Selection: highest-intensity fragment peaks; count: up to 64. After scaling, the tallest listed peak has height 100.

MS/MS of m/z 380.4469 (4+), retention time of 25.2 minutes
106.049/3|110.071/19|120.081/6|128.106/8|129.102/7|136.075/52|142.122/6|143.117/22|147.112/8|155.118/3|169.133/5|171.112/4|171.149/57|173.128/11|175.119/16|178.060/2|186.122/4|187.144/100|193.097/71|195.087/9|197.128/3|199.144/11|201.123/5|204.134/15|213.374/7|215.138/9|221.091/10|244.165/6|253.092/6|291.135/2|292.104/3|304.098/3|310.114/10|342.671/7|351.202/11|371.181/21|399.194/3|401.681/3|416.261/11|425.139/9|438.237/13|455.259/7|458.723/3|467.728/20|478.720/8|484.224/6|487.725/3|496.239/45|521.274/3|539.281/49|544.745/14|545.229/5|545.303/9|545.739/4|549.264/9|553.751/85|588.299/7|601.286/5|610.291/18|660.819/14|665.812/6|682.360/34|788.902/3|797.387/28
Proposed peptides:
1. VVTIDGHDHEQIR, near certain, 99%
Modified residues: none | Theoretical neutral mass: 1517.7587 Da | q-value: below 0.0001 | Measured neutral mass: 1517.758 Da | Order not fixed by the main ion series: Q11-I12
Ion assignments: 110.071: imm. H | 171.149: a2 | 173.128: internal VT-CO | 175.119: y1 | 187.144: internal TI-CO | 195.087: internal GH | 197.128: internal TI-H2O | 199.144: b2 | 201.123: internal VT | 215.138: internal TI | 253.092: internal HD | 310.114: internal DGH | 399.194: y6++ | 416.261: y3 | 425.139: internal DGHD | 458.723: y7-H2O++ | 467.728: y7++ | 487.725: y8-NH3++ | 496.239: y8++ | 544.745: y9-H2O++ | 545.303: y4 | 553.751: y9++ | 601.286: y10-H2O++ | 610.291: y10++ | 660.819: y11++ | 682.360: y5 | 797.387: y6

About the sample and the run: Sample organism: Maribacter sp. MAR_2009_72. Recorded for this sample: strain: MAR_2009_72 (DSM 29384); material: cells; medium: HaHa_100V with 0.3 g/L casamino acids; treatment: galactose; dose: 2 g/L; time: harvest at OD600 0.25. The enzyme used for digestion was trypsin. Peptides were fragmented with HCD and the spectra were recorded on Q Exactive HF.